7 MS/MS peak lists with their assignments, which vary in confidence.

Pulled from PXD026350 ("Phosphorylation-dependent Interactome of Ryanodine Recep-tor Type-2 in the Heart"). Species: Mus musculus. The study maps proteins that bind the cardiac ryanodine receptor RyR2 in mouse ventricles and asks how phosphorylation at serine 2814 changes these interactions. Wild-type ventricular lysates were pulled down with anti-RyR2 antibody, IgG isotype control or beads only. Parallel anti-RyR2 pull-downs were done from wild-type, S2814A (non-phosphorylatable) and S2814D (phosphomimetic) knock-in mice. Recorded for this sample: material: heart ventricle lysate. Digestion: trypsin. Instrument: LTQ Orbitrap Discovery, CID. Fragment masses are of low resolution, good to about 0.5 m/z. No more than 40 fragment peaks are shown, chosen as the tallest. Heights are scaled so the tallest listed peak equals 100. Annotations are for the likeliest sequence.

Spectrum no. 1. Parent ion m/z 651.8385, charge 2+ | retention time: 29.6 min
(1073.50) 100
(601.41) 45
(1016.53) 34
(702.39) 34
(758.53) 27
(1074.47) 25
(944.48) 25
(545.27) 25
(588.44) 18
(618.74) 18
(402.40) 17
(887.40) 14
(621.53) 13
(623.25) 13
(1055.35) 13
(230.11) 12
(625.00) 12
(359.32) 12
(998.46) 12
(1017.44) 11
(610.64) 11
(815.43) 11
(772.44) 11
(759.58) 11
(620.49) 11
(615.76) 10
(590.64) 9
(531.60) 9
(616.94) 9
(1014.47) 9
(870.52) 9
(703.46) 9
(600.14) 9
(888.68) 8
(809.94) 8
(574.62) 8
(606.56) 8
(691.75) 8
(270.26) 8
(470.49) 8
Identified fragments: y3 +LNR 402.40 | y6 +INE 758.53 | y7 +E(cam) 944.48 | y8 +E 1073.50 | y9^2+ +K 601.41 | b2 +TK 230.11 | b3 +E 359.32 | b4 +E(cam) 545.27 | b6 +IN 772.44 | b8 +EL 1014.47 | y6 M+1 759.58 | y8 M+1 1074.47
Top hit: TKEE(cam)INELNR, 35% or TKE(cam)EINELNR, 20% or TKEEINE(cam)LNR, 10% or something unlisted, 35%

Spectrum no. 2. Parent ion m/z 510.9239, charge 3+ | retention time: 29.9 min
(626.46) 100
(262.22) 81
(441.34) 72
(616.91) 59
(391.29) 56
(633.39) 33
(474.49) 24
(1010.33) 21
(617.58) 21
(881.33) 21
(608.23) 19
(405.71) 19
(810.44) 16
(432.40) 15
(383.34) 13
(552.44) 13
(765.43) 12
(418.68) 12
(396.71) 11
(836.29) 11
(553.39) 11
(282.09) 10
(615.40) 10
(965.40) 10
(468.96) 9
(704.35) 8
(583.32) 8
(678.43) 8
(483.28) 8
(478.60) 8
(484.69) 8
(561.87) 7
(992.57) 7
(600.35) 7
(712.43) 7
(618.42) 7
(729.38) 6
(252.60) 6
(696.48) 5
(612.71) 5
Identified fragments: y2 +SR 262.22 | y3 +E 391.29 | y4^2+ +L 252.60 | y5 +E 633.39 | y6 +A 704.35 | y8^2+ +EN 474.49 | y9^2+ +R 552.44 | y10^2+ +E 616.91 | y5-H2O 615.40 | b5-NH3 696.48 | b9-H2O^2+ 561.87 | b10-H2O^2+ 626.46
Top hit: (cam)-QLERENAELESR, 65% or something unlisted, 35%

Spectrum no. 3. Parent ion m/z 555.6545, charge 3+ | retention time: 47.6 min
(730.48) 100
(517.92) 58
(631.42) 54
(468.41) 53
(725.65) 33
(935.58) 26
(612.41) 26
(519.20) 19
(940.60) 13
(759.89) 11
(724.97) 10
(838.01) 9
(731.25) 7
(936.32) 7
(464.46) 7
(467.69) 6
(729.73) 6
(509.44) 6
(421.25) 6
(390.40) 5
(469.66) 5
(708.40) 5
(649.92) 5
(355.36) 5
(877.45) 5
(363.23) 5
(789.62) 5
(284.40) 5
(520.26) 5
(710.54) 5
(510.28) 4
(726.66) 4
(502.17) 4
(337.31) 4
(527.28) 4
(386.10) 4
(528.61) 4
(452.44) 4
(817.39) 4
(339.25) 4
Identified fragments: y3 +HAK 355.36 | y5 +NE(me) 612.41 | y6 +L 725.65 | y8 +PL 935.58 | y8^2+ 468.41 | y9^2+ +V 517.92 | b5 631.42 | b6 +V 730.48 | b8 +PL 940.60 | b9^2+ +L 527.28 | b13^2+ 759.89 | y3-H2O 337.31 | y6-NH3 708.40 | b9-NH3^2+ 519.20 | y6 M+1 726.66
Top hit: RLVFDVPLLNE(me)HAK, 85% or something unlisted, 15%
Monoisotopic mass: 1663.9410 Da

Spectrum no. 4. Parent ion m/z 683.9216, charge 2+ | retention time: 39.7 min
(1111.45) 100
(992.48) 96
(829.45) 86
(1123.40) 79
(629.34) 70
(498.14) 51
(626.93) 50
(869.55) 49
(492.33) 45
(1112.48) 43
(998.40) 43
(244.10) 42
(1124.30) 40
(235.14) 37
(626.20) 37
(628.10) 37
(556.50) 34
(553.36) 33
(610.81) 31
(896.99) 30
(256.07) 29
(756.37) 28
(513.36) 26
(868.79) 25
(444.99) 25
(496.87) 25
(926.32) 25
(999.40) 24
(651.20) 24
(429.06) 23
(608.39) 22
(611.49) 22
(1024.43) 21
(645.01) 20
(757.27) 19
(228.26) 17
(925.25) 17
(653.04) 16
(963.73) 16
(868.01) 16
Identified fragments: y2 +PK 244.10 | y7 756.37 | y8 +L 869.55 | y9 +E 998.40 | y10 +L 1111.45 | y10^2+ 556.50 | b2 +(cam)-VV 256.07 | b4 +LE 498.14 | b5 +L 611.49 | b8 +KAD 925.25 | b9 +V 1024.43 | b10 +V 1123.40 | b11^2+ +P 610.81 | a2 228.26 | y9 M+1 999.40 | y10 M+1 1112.48 | b10 M+1 1124.30
Top hit: (cam)-VVLELKADVVPK, 70% or something unlisted, 30%

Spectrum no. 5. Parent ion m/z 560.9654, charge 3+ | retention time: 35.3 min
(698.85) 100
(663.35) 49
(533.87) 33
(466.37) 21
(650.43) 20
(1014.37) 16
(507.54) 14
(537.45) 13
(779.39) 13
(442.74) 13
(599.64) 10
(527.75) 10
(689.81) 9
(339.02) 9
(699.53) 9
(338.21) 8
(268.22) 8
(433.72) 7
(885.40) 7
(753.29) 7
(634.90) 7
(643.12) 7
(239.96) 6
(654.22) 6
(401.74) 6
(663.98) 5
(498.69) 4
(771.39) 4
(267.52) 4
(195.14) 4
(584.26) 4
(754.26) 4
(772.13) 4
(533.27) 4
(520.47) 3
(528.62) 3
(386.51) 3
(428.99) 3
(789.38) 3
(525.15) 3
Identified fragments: y2 +YR 338.21 | y3 +Q 466.37 | y4 +A 537.45 | y5 +L 650.43 | y6 +E 779.39 | y9^2+ +M(ox)KL 584.26 | y10^2+ +T 634.90 | y11^2+ +G 663.35 | y12^2+ +A 698.85 | b7 789.38 | b2-NH3 268.22 | b7-H2O 771.39 | b9-H2O^2+ 507.54 | b11-H2O^2+ 599.64 | y11^3+ or b8-H2O^2+ 442.74
Top hit: (cam)-QVAGTM(ox)KLELAQYR, 50% or something unlisted, 50%

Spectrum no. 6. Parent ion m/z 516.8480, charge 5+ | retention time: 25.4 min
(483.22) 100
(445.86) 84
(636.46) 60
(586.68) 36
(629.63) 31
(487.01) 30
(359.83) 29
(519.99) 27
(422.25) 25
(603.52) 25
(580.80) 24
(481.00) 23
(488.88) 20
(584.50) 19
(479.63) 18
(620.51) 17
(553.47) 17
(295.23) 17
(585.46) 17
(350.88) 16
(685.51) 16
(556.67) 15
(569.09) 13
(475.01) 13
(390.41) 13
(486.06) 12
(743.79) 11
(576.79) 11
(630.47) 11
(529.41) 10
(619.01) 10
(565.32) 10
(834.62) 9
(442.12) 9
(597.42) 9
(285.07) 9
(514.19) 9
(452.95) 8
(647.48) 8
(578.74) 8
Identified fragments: no assignments
Top hit: unidentified

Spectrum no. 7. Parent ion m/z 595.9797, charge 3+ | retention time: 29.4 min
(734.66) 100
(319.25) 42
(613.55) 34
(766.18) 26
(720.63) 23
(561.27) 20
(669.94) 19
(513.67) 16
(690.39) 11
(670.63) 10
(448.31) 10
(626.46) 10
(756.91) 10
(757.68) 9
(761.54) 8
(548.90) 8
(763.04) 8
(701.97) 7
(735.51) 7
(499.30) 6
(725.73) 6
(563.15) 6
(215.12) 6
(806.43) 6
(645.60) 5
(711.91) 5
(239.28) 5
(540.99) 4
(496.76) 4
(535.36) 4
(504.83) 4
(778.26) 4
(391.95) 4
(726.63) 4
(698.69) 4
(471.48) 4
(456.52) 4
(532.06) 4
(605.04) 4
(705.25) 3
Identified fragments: y3 +E(cam)SR 448.31 | y4 +L 561.27 | y5 +E 690.39 | y6 +A 761.54 | y10^2+ 645.60 | y11^2+ +L 701.97 | y12^2+ +Q 766.18 | b5 626.46 | b6^2+ +R 391.95 | b7^2+ +E 456.52 | b8^2+ +N 513.67 | b9^2+ +A 548.90 | b10^2+ +E 613.55 | b11^2+ +L 669.94 | b12^2+ +E(cam) 763.04 | b13^2+ +S 806.43 | y12-H2O^2+ 756.91 | b2-NH3 239.28
Top hit: VRQLERENAELE(cam)SR, 70% or something unlisted, 30%